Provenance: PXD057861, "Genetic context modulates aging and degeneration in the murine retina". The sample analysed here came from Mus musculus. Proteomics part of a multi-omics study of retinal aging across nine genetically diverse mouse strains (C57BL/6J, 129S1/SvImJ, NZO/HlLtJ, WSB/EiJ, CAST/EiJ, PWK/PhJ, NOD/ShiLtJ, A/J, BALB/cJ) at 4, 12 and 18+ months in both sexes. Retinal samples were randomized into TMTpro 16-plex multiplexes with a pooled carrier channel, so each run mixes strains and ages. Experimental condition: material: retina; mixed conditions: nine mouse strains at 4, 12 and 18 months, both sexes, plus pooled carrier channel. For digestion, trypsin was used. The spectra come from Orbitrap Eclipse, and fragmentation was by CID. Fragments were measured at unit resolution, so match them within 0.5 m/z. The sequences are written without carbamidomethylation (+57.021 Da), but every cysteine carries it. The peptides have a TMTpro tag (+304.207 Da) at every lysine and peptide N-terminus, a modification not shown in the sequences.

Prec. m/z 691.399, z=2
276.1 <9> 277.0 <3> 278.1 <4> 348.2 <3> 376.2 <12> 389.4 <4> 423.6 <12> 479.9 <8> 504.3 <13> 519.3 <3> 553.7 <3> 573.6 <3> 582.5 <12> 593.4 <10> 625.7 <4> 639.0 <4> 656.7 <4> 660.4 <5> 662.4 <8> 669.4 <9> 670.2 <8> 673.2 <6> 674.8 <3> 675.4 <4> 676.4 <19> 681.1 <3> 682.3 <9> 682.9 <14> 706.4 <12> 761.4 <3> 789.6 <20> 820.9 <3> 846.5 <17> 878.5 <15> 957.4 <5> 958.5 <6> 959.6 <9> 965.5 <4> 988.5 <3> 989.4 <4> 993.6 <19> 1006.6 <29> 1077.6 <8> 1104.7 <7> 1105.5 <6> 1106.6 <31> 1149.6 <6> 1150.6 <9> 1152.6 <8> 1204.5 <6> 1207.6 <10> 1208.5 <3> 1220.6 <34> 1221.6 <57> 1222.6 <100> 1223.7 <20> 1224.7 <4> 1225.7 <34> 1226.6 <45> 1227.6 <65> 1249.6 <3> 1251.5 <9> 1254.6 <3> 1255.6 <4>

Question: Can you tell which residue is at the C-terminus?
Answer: R (arginine).

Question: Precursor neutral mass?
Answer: 1380.783 Da, the result of (m/z minus 1.00728) times 2.

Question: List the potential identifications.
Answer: AQWVGFITR (prob. 0.99)

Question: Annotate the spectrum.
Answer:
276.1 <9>[y2+] 277.0 <3>[none] 278.1 <4>[none] 348.2 <3>[a1+] 376.2 <12>[b1+] 389.4 <4>[none] 423.6 <12>[none] 479.9 <8>[none] 504.3 <13>[b2+] 519.3 <3>[y4-NH3+] 553.7 <3>[none] 573.6 <3>[none] 582.5 <12>[none] 593.4 <10>[y5+] 625.7 <4>[none] 639.0 <4>[none] 656.7 <4>[none] 660.4 <5>[none] 662.4 <8>[a3+] 669.4 <9>[none] 670.2 <8>[none] 673.2 <6>[b3-NH3+] 674.8 <3>[none] 675.4 <4>[y6-NH3+] 676.4 <19>[none] 681.1 <3>[none] 682.3 <9>[precursor-H2O++] 682.9 <14>[none] 706.4 <12>[none] 761.4 <3>[none] 789.6 <20>[b4+] 820.9 <3>[none] 846.5 <17>[b5+] 878.5 <15>[y7+] 957.4 <5>[none] 958.5 <6>[none] 959.6 <9>[none] 965.5 <4>[a6+] 988.5 <3>[y8-H2O+] 989.4 <4>[none] 993.6 <19>[b6+] 1006.6 <29>[y8+] 1077.6 <8>[none] 1104.7 <7>[none] 1105.5 <6>[none] 1106.6 <31>[b7+] 1149.6 <6>[none] 1150.6 <9>[none] 1152.6 <8>[none] 1204.5 <6>[none] 1207.6 <10>[b8+] 1208.5 <3>[b8+ isotope] 1220.6 <34>[none] 1221.6 <57>[none] 1222.6 <100>[none] 1223.7 <20>[none] 1224.7 <4>[none] 1225.7 <34>[none] 1226.6 <45>[none] 1227.6 <65>[none] 1249.6 <3>[none] 1251.5 <9>[none] 1254.6 <3>[none] 1255.6 <4>[none]

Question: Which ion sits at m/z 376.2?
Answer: For m/z 376.2, the assignment is b1+: the first residue (A), charge 1+.

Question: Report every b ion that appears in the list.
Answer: b1, b2, b4, b5, b6, b7 and b8.

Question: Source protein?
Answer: Acid ceramidase (Asah1, Q9WV54), residues 245 to 253.